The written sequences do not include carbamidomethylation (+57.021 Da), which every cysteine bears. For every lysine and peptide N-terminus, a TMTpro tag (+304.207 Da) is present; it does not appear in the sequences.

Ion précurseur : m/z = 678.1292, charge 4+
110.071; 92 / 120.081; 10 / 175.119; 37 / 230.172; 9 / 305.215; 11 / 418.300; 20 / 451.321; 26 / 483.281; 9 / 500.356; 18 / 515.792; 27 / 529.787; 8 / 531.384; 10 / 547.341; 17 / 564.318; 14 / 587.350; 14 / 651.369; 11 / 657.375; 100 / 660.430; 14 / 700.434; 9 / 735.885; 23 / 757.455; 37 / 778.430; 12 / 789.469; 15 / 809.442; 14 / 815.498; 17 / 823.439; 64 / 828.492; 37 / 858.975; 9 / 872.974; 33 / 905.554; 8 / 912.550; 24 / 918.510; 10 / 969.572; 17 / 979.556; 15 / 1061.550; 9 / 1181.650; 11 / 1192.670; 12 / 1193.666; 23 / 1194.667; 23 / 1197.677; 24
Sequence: AVLSAEQLRDEEVHAGLGELLR - probable
Formula: C111[13C]7H198N32[15N]2O38; Calculated mass: 2708.4782 Da; Residues whose order the peaks leave open: A1-L3, S4-E11, G18-L21
Peak labels:
110.071; 92 Imm-H / 120.081; 10 ? / 175.119; 37 y1 / 230.172; 9 ? / 305.215; 11 cleaved tag / 418.300; 20 ? / 451.321; 26 ? / 483.281; 9 y9^2+ / 500.356; 18 ? / 515.792; 27 ? / 529.787; 8 ? / 531.384; 10 ? / 547.341; 17 ? / 564.318; 14 ? / 587.350; 14 y5 / 651.369; 11 ? / 657.375; 100 ? / 660.430; 14 ? / 700.434; 9 y6 / 735.885; 23 ? / 757.455; 37 y7 / 778.430; 12 ? / 789.469; 15 ? / 809.442; 14 ? / 815.498; 17 ? / 823.439; 64 b12^2+ / 828.492; 37 y8 / 858.975; 9 ? / 872.974; 33 b13^2+ / 905.554; 8 ? / 912.550; 24 ? / 918.510; 10 ? / 969.572; 17 ? / 979.556; 15 ? / 1061.550; 9 y19^2+ / 1181.650; 11 ? / 1192.670; 12 ? / 1193.666; 23 y11 / 1194.667; 23 y11 isotope / 1197.677; 24 ?

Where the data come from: The sample material stems from Homo sapiens. Sample details: material: cells. Protease for the digest: trypsin. MS/MS fragmentation: HCD.